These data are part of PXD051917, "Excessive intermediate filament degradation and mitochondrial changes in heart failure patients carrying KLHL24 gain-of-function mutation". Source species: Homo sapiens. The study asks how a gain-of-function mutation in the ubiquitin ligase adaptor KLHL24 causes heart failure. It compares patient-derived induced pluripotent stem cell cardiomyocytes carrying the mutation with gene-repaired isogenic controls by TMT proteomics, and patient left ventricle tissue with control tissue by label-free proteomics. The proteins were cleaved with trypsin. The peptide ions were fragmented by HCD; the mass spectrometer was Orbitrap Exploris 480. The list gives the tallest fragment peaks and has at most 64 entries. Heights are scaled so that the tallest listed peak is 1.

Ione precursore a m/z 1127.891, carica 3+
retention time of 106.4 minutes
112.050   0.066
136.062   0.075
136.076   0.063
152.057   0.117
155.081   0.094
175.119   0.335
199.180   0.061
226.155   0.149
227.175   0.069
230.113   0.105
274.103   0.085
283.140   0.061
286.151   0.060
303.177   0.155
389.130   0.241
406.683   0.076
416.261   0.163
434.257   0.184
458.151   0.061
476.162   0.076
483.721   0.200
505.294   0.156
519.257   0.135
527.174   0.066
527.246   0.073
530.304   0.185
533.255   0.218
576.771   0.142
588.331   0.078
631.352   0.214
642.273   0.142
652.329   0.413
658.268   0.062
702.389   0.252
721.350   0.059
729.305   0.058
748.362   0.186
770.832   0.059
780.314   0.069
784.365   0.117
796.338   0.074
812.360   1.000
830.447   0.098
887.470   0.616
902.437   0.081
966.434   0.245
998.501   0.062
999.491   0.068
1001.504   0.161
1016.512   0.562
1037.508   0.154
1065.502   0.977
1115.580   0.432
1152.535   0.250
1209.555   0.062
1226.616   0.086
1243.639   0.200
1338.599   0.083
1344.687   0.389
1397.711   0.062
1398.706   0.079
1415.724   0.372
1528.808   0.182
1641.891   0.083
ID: (+304.21)-EAM(+15.99)C(+57.02)PGVSGEDSSLLLATQVEGQATNLQR
ID confidence: 99%
Modified residues: a TMTpro tag on the N-terminus, oxidation on M3 and carbamidomethylation on C4
Calculated mass: 3380.6513 Da
Explained intensity: 83%
Stretches of unproven order: P5-G6, D11-L14
Annotated peaks: 155.081 is internal PG; 175.119 is y1; 199.180 is internal LL-CO; 227.175 is internal LL; 230.113 is internal TQ; 274.103 is internal SGE; 286.151 is y2-NH3; 303.177 is y2; 389.130 is internal SGED; 416.261 is y3; 434.257 is b1; 476.162 is internal AM(+15.99)C(+57.02)P; 505.294 is b2; 527.246 is internal PGVSGE; 530.304 is y4; 588.331 is b3-CH4SO; 631.352 is y5; 652.329 is b3; 702.389 is y6; 748.362 is b4-CH4SO; 784.365 is a4; 812.360 is b4; 830.447 is y7; 887.470 is y8; 902.437 is b6-CH4SO; 966.434 is b6; 998.501 is y9-H2O; 999.491 is y9-NH3; 1001.504 is b7-CH4SO; 1016.512 is y9; 1037.508 is a7; 1065.502 is b7; 1115.580 is y10; 1152.535 is b8; 1209.555 is b9; 1226.616 is y11-NH3; 1243.639 is y11; 1338.599 is b10; 1344.687 is y12; 1397.711 is y13-H2O; 1398.706 is y13-NH3; 1415.724 is y13; 1528.808 is y14; 1641.891 is y15